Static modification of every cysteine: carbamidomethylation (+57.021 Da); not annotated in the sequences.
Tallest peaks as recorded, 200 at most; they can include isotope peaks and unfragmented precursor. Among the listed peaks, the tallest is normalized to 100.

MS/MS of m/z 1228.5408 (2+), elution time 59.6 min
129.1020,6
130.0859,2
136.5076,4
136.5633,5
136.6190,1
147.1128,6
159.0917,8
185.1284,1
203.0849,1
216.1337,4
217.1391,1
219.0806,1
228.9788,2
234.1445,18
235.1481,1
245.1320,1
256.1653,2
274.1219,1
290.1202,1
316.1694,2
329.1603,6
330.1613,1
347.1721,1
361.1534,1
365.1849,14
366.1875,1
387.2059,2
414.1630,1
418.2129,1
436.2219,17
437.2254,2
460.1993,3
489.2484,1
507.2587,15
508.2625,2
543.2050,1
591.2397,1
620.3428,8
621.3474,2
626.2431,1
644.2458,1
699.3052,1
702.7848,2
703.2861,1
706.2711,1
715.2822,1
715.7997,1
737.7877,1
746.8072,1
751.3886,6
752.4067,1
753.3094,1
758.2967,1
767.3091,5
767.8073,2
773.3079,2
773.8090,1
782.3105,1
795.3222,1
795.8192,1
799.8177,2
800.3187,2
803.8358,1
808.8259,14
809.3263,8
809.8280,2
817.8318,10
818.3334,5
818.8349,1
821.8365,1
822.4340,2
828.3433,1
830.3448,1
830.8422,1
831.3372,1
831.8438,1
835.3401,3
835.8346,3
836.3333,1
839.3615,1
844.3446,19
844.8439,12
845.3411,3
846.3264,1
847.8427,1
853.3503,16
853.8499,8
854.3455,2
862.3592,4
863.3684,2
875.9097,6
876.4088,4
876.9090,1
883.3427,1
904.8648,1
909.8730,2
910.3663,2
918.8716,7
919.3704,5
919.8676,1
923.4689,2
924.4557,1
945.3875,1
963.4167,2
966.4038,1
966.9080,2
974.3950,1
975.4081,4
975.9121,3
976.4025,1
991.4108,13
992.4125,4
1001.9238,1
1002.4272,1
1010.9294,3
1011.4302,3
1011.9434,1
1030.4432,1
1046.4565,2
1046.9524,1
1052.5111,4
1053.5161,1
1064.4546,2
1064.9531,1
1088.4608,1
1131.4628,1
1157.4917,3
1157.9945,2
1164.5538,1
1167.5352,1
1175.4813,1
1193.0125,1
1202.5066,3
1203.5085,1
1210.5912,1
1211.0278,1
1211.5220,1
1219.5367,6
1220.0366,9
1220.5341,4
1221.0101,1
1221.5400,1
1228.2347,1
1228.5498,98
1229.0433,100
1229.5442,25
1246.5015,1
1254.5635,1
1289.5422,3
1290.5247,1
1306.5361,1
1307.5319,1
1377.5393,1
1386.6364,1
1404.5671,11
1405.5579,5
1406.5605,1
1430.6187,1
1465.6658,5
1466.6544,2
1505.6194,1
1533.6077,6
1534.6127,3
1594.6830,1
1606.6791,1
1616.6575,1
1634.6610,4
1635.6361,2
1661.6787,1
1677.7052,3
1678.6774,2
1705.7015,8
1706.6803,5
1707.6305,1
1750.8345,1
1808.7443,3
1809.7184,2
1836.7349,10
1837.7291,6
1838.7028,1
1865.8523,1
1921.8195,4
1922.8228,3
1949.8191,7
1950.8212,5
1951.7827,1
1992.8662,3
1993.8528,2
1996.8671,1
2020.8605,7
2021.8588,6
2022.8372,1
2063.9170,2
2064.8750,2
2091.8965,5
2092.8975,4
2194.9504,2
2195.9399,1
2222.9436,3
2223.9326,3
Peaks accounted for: y1 +K (147.1128); y2 +S (234.1445); y3 +M (365.1849); y4 +A (436.2219); y5 +A (507.2587); y6 +L (620.3428); y7 +M (751.3886); y9 +TA (923.4689); y10 +E (1052.5111); y11 +D (1167.5352); y12 +S (1254.5635); y14 +PN (1465.6658); y16++ +RE (875.9097); y17 +D (1865.8523); y18 +M (1996.8671); y19++ +M (1064.4546); y20++ +W (1157.4917); y21++ +A (1193.0125); b3 +AAW (329.1603); b4 +M (460.1993); b5 +M (591.2397); b6 +D (706.2711); b7 +R (862.3592); b8 +E (991.4108); b9 +P (1088.4608); b10 +N (1202.5066); b11 +S (1289.5422); b12 +D (1404.5671); b12++ (702.7848); b13 +E (1533.6077); b13++ (767.3091); b14 +T (1634.6610); b14++ (817.8318); b15 +A (1705.7015); b15++ (853.3503); b16 +M (1836.7349); b16++ (918.8716); b17 +L (1949.8191); b17++ (975.4081); b18 +A (2020.8605); b18++ (1010.9294); b19 +A (2091.8965); b19++ (1046.4565); b20 +M (2222.9436); y1-H2O (129.1020); y1-NH3 (130.0859); y2-H2O (216.1337); y3-H2O (347.1721); y4-H2O (418.2129); y5-H2O (489.2484); b8-NH3 (974.3950); b13-H2O++ (758.2967); b14-H2O (1616.6575); b14-H2O++ (808.8259); b16-H2O++ (909.8730); b17-H2O++ (966.4038); b17-NH3++ (966.9080); b18-H2O++ (1001.9238); a8 (963.4167); a13 (1505.6194); a15 (1677.7052); a16 (1808.7443); a17 (1921.8195); a18 (1992.8662); a20 (2194.9504); precursor-H2O++ (1219.5367); int. LA (185.1284); int. AM (203.0849); int. MS (219.0806); int. ML (245.1320); int. LAA (256.1653); int. AAM (274.1219); int. AML (316.1694); int. AAMS (361.1534); int. AMLA (387.2059); int. PNSD (414.1630); int. PNSDE (543.2050); imm W (159.0917); y2-H2O isotope (217.1391); y2 isotope (235.1481); b3 isotope (330.1613); y3 isotope (366.1875); y4 isotope (437.2254); y5 isotope (508.2625); y6 isotope (621.3474); b12++ isotope (703.2861); b13++ isotope (767.8073); b14-H2O++ isotope (809.3263); b14-H2O++ 2nd isotope (809.8280); b14++ isotope (818.3334); b14++ 2nd isotope (818.8349); b15++ isotope (853.8499); b15++ 2nd isotope (854.3455); b7 isotope (863.3684); y16++ isotope (876.4088); y16++ 2nd isotope (876.9090); b16++ isotope (919.3704); b16++ 2nd isotope (919.8676); b17++ isotope (975.9121); b8 isotope (992.4125); b18-H2O++ isotope (1002.4272); b18++ isotope (1011.4302); b19++ isotope (1046.9524); y10 isotope (1053.5161); y19++ isotope (1064.9531); y20++ isotope (1157.9945); b10 isotope (1203.5085); precursor-H2O++ isotope (1220.0366); precursor-H2O++ 2nd isotope (1220.5341); b13 isotope (1534.6127); b16 isotope (1837.7291); a17 isotope (1922.8228); b17 isotope (1950.8212); a18 isotope (1993.8528); b18 isotope (2021.8588); b19 isotope (2092.8975); a20 isotope (2195.9399); b20 isotope (2223.9326)
Candidates: {"AAWMMDREPNSDETAMLAAMSK": 0.99}
Formula: C101H162N28O35S4
Error: +1.2 ppm
Explained intensity: 56%
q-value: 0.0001
Measured neutral mass: 2455.067 Da

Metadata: Recorded for this sample: organism: Metallosphaera javensis; material: whole cells; treatment: none (host monoculture). Proteolysis was carried out with trypsin. How were the spectra acquired? On Orbitrap Exploris 480, using HCD.